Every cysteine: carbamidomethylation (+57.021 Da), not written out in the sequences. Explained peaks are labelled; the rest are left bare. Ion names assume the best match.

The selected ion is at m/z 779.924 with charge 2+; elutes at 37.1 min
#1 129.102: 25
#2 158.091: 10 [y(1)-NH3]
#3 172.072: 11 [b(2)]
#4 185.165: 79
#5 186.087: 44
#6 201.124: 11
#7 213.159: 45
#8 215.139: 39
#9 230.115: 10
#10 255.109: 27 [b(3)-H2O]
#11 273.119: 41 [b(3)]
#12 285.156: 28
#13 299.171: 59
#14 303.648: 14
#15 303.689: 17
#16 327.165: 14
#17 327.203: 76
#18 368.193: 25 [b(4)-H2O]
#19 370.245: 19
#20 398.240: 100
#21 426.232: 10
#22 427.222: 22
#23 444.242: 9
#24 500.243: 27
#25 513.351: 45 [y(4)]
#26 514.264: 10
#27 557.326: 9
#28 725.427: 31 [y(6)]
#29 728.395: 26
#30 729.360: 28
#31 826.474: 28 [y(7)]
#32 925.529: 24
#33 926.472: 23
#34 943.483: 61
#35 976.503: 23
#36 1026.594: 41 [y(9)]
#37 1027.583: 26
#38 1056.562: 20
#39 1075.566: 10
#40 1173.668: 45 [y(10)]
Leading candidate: GNTLFTVTPDKPLR
Confidence: 90%
PTMs: none | Formula: C70H115N19O21 | Intensity explained: 25% | Cleavages seen: 7 of 13 | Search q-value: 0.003 | Precursor neutral mass: 1557.833 Da | Order not fixed by the main ion series: G1-N2, T6-V7, P9-D10, K11-R14

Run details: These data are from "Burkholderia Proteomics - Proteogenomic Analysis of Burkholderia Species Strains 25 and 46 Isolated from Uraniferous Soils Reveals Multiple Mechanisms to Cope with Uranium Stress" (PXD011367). The sample is from Burkholderia sp. H5.7(2011). The sample: strain: SRS-46; genome: SAMN08567954; material: cells; treatment: uranyl nitrate; dose: 1000 µM uranium; time: 1 day; medium: 4 M medium with 0.04% yeast extract. Digestion: trypsin. These spectra were measured on Q Exactive.